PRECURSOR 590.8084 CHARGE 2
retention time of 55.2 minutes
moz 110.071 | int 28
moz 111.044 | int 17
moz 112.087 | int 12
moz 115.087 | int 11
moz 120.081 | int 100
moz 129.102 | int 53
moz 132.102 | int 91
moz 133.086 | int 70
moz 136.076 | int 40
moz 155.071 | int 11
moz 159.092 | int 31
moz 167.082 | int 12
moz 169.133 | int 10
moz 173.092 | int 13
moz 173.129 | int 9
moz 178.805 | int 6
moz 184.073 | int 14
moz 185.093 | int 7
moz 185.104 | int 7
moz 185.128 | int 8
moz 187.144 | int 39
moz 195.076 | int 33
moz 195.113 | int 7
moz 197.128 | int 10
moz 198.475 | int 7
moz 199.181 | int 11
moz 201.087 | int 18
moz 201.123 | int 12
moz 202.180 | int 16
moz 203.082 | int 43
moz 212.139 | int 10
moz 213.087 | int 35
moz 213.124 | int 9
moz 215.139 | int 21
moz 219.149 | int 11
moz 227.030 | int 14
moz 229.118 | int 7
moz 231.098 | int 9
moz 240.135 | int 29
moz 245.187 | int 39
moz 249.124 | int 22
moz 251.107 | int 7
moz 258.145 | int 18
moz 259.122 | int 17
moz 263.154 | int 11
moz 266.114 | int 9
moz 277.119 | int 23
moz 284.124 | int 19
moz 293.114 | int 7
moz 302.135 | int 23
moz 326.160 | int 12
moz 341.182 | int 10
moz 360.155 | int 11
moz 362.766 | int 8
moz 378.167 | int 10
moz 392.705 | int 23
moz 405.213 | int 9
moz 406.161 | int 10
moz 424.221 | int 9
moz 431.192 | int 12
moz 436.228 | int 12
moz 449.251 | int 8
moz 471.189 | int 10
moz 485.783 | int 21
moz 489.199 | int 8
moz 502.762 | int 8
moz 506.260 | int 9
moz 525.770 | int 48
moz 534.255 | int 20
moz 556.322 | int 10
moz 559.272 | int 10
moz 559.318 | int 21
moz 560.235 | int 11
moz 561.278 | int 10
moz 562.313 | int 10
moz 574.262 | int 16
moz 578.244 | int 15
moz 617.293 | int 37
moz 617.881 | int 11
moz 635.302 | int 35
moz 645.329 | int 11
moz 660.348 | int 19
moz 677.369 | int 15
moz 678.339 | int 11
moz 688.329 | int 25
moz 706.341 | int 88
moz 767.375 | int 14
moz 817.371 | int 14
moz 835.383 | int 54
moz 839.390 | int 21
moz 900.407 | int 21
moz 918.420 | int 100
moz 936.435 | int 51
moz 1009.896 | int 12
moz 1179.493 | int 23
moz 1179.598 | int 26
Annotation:
132.102 → y1 +L
245.187 → y2 +L
258.145 → b2 +KE
405.213 → b3 +F
534.255 → b4 +E
635.302 → b5 +T
706.341 → b6 +A
835.383 → b7 +E
936.435 → b8 +T
240.135 → b2-H2O
617.293 → b5-H2O
688.329 → b6-H2O
817.371 → b7-H2O
918.420 → b8-H2O
506.260 → a4
284.124 → int(ETA-H2O)
302.135 → int(ETA)
360.155 → int(FET-H2O)
378.167 → int(FET)
406.161 → int(EFE)
120.081 → Imm-F
Call: KEFETAETLL - firm
Mods: none; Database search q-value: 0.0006; From protein: DNA-directed RNA polymerase II subunit RPB4 (POLR2D, O15514); Location: 24-33; Precursor neutral mass: 1179.602 Da

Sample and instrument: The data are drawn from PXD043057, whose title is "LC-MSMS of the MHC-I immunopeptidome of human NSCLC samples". Derived from Homo sapiens. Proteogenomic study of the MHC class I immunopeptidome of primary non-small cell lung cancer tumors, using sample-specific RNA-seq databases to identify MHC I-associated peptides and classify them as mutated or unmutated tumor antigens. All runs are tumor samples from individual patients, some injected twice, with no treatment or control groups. Sample details: material: lung tumor tissue; clinical group: non-small cell lung carcinoma; extract: MHC class I immunoprecipitation (W6/32), eluted peptides. No digest: the peptides were measured without adding a protease. MS/MS acquired on orbitrap.